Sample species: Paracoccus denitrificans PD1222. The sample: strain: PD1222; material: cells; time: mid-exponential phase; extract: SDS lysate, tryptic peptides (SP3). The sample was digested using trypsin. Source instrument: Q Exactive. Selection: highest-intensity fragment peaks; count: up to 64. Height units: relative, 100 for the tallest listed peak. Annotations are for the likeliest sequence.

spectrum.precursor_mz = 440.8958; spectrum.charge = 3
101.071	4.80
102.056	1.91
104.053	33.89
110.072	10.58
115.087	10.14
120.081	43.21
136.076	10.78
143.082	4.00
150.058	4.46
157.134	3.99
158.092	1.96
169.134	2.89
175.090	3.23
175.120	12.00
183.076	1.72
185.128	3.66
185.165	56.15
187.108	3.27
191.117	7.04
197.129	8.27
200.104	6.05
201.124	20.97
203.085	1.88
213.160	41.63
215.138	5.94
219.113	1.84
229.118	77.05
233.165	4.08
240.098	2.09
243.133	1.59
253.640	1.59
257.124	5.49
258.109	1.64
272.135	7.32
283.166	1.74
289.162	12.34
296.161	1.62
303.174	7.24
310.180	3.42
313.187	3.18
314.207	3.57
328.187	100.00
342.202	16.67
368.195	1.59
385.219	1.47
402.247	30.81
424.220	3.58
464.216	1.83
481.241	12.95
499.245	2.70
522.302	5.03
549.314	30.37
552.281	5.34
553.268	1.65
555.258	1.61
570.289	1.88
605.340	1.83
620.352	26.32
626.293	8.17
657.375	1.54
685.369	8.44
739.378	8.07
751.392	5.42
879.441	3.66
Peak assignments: 101.071 immonium Q | 102.056 a1+ | 104.053 immonium M | 120.081 immonium F | 158.092 y1-NH3+ | 175.120 y1+ | 215.138 a2+ | 243.133 b2+ | 257.124 int(AQG) | 272.135 y2-NH3+ | 289.162 y2+ | 296.161 b3-H2O+ | 313.187 int(LAQ) | 385.219 y3-NH3+ | 402.247 y3+ | 424.220 b4-H2O+ | 481.241 b5-H2O+ | 499.245 b5+ | 549.314 y4+ | 552.281 b6-H2O+ | 553.268 b6-NH3+ | 570.289 b6+ | 620.352 y5+ | 751.392 y6+ | 879.441 y8+
Peptide candidates:
1. ELAQGAMAFLNR: 0.99
Mods: none; Bond coverage: 9 of 11; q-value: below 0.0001; Organism: Paracoccus denitrificans; Observed mass: 1319.666 Da; Order not shown by the fragments: E1-L2, A3-Q4